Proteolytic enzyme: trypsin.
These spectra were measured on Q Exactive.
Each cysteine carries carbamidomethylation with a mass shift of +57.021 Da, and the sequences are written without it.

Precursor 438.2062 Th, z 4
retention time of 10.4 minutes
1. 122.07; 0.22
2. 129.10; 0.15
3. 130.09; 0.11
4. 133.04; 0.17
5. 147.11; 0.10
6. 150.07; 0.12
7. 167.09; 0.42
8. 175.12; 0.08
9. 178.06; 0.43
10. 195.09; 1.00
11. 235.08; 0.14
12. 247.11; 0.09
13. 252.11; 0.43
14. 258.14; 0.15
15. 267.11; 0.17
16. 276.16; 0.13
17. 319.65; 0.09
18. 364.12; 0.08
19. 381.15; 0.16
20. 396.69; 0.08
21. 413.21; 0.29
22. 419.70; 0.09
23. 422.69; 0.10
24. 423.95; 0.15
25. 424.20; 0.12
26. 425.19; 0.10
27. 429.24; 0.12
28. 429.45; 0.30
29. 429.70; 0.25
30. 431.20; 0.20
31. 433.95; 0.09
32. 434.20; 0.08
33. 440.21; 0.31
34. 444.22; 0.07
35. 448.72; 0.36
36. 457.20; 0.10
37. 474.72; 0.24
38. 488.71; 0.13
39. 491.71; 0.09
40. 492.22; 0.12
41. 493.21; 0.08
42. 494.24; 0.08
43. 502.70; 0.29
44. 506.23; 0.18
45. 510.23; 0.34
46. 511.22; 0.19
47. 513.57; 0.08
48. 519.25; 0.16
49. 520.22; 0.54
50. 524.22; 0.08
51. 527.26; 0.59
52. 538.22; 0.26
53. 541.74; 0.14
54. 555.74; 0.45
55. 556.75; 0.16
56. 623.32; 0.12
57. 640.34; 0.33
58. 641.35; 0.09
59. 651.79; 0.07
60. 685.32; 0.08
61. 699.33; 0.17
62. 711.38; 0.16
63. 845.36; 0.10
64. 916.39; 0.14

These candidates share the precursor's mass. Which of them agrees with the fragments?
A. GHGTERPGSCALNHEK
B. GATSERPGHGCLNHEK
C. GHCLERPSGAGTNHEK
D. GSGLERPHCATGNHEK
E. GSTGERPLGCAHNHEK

Best fit: A
Matches (b and y ions) = 15 for A, 8 for B, 9 for C, 7 for D and 6 for E.

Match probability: 99%
Marked peaks: b_2+ 195.09; y_4+ 527.26; b_10++ 520.22; b_11++ 555.74; b_3+ 252.11; a_2+ 167.09; y_4-NH3+ 510.23; y_5+ 640.34; b_9++ 440.21; y_3+ 413.21; b_9-H2O++ 431.20; b_10-H2O++ 511.22; y_12++ 699.33; immonium C(cam) 133.04; HE internal 267.11; y_14+++ 519.25; NHE internal 381.15; y_6+ 711.38; y_15++++ 423.95; y_2-H2O+ 258.14; y_1-H2O+ 129.10; y_2+ 276.16; y_5-NH3+ 623.32; y_15++++ isotope 424.20; y_1-NH3+ 130.09; y_1+ 147.11; b_6++ 319.65; precursor-NH3++++ 433.95; precursor-NH3++++ isotope 434.20; b_8++ 396.69; GTER internal 444.22